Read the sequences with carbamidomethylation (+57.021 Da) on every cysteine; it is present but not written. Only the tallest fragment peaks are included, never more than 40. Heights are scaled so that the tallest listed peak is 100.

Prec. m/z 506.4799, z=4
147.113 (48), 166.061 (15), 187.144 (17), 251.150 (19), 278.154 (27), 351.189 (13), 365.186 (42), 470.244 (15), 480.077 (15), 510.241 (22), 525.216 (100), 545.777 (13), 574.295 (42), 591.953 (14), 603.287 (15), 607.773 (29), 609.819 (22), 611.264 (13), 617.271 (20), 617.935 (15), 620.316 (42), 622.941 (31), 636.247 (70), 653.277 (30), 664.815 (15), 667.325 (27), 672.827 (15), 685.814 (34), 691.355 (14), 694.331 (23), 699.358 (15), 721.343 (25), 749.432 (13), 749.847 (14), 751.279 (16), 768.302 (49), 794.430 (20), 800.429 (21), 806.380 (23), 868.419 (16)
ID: [+43.0058]-IHSREKPFGCDQCSMK
Match probability: 0.99
Modifications: carbamylation on the N-terminus
Calculated mass: 2021.8870 Da
Explained intensity: 49%
Protein match: Zinc finger protein 281 (ZNF281, Q9Y2X9)
Position in protein: 310-325
Organism: Homo sapiens
Measured neutral mass: 2021.890 Da
Peak annotations: y1 (147.113) | y2 (278.154) | y3 (365.186) | internal HSRE (510.241) | y4 (525.216) | y15^3+ (622.941) | y5-NH3 (636.247) | y5 (653.277) | b11^2+ (685.814) | b12^2+ (749.847) | y6-NH3 (751.279) | y6 (768.302) | b6 (794.430)

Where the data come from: The sample derives from Homo sapiens. Recorded for this sample: strain: U2OS; treatment: hydroxyurea; time: 2 h; extract: His10-SUMO-2 conjugate purification (denaturing). Protease for the digest: trypsin. Precursor fragmentation: HCD.